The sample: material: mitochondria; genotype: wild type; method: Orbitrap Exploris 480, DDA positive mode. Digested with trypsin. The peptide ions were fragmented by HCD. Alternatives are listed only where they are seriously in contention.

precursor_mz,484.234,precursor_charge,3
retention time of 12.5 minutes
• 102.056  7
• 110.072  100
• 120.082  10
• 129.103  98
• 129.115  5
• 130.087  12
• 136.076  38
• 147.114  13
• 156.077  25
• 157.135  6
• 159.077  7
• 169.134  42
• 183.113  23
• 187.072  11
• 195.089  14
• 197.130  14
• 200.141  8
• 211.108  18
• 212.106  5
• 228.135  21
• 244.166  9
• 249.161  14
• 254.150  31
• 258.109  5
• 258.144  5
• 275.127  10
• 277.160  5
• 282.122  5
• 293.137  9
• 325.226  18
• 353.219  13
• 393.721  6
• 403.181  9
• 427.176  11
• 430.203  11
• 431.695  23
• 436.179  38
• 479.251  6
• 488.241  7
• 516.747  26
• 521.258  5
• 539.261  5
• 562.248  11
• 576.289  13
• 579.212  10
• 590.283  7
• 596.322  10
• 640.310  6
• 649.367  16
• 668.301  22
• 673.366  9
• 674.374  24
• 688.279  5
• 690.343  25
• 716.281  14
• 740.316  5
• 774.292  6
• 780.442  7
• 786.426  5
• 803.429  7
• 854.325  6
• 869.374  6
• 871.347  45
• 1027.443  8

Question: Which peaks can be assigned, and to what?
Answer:
m/z 110.07: Imm-H
m/z 156.08: y1
m/z 200.14: a2
m/z 211.11: b2-NH3
m/z 228.14: b2
m/z 254.15: int(PVG)
m/z 275.13: y2-H2O
m/z 293.14: y2
m/z 353.22: int(PVGV)
m/z 427.18: y7-H2O^2
m/z 430.20: y3
m/z 436.18: y7^2
m/z 716.28: int(PNDDHH)
m/z 774.29: y6
m/z 854.33: y7-NH3
m/z 871.35: y7
m/z 1027.44: y9

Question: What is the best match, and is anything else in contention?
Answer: LNPVGVPNDDHHH
Assignment confidence: 99%

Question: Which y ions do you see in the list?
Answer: y1, y2, y3, y6, y7 and y9.

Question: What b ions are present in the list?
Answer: b2.

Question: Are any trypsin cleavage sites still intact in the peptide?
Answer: None present.

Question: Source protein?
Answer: Cytochrome c oxidase subunit 4, mitochondrial (COX4, P04037), residues 143 to 155.